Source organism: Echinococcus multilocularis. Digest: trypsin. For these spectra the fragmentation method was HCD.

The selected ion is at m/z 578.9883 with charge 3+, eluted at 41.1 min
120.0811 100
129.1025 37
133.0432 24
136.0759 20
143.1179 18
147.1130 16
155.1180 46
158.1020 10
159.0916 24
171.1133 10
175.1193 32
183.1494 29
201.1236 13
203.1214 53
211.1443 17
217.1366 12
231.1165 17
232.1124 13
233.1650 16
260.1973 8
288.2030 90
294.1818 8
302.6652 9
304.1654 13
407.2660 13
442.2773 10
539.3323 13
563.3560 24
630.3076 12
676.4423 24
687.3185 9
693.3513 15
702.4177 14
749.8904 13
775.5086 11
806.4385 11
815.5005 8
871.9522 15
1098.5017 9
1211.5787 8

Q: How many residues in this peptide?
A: It contains 16 residues.

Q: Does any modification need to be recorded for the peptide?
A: Yes, specifically carbamidomethylation on C9.

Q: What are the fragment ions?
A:
- 147.1130: y1
- 260.1973: y2
- 407.2660: y3
- 563.3560: y5
- 676.4423: y6
- 775.5086: y7
- 171.1133: b2
- 630.3076: b6
- 129.1025: y1-H2O
- 143.1179: a2
- 304.1654: internal GVF
- 120.0811: immonium F
- 133.0432: immonium C(cam)

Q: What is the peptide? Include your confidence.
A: AVKDSEGLC(cam)VIGVFLK
Reliability: 99%
Close rivals: none close

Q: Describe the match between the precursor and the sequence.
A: The calculated m/z is 578.9868, so the error is +2.6 ppm.